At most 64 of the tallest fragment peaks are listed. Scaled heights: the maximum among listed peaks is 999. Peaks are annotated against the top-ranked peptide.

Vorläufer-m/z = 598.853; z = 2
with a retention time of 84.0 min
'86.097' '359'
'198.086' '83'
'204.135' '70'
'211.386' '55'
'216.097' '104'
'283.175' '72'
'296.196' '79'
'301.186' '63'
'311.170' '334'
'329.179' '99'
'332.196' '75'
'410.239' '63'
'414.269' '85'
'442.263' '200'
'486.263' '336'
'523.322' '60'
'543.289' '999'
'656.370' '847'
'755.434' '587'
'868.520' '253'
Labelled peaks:
  543.289 y7
  656.370 y8
  755.434 y9
  86.097 imm. L/I
  486.263 y6
  311.170 b4-H2O
  868.520 y10
  442.263 b5
  216.097 b3
  329.179 b4
  414.269 a5
  198.086 b3-H2O
  332.196 y4
  204.135 y2
  301.186 a4
  523.322 b6-H2O
Possible identities: {"GASLLVIGPGGAGK": 0.99}
Calculated monoisotopic mass: 1195.6925 Da | Cleavages seen: 8 of 13 | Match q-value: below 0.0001 | Source protein: Uncharacterized protein (CHLRE_10g419050v5, A0A2K3D909) | Location: 299-312 | Organism: Chlamydomonas reinhardtii

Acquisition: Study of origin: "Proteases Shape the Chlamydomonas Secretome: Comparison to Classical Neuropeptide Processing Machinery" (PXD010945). Sample origin: Chlamydomonas reinhardtii. Experimental condition: material: soluble secretome of mating gametes; extract: SDS-PAGE gel slice, tryptic digest. The protease used was trypsin. Data were collected on Orbitrap Fusion.